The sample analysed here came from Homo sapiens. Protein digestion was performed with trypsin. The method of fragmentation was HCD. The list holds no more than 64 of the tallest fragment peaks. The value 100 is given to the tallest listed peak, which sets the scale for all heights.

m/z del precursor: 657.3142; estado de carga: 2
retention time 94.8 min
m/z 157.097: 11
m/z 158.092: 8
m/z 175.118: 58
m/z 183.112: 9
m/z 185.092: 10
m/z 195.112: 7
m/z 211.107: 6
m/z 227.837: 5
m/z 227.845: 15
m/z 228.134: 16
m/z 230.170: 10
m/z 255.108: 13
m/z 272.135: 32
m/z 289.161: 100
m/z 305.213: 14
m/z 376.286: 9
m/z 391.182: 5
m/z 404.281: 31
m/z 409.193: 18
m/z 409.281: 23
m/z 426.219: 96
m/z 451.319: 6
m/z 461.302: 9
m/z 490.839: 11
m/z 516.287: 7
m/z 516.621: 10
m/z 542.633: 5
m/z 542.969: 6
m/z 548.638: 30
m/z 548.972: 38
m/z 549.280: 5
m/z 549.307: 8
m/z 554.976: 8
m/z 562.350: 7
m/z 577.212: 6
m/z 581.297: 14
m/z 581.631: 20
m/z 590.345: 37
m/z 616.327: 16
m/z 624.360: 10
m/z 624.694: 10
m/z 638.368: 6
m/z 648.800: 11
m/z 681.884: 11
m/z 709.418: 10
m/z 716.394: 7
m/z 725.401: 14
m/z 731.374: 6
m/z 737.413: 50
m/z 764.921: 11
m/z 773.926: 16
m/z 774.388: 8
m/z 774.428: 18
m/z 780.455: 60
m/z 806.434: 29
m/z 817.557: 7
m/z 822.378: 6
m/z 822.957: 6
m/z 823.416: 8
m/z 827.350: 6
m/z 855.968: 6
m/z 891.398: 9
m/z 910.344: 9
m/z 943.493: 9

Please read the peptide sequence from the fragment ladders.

The precursor at m/z 657.3142, charge 2+, has a neutral mass of 1312.614 Da.

y series, read from the C-terminus, beginning at water plus a proton (19.018):
y1 175.118: +156.100 = R
y2 289.161: +114.043 = N
y3 426.219: +137.058 = H
y4 577.212: +150.993 = C(+47.98)
y 910.344: +333.132 = maybe F + W, or M(+15.99) + W; order not shown
The gap from the last y ion to the whole peptide (MH+) is 403.28, which corresponds to V with the terminal +304.21

In the b series, reading runs from the N-terminus and begins at a proton (1.007):
b1 404.281: +403.274 = V with the terminal +304.21
b2 461.302: +57.021 = G
b3 590.345: +129.043 = E
b4 737.413: +147.068 = F

The sequence assigned to this spectrum is [TMTpro]-VGEFC[Trioxidation]HNR, and its computed mass is 1312.615 Da.

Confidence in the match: probable, 90%
Ions assigned: 158.092 y1-NH3, 175.118 y1, 272.135 y2-NH3, 289.161 y2, 305.213 cleaved tag, 376.286 a1, 404.281 b1, 409.193 y3-NH3, 426.219 y3, 461.302 b2, 562.350 a3, 577.212 y4, 590.345 b3, 648.800 precursor-NH3 2+, 709.418 a4, 737.413 b4, 910.344 y7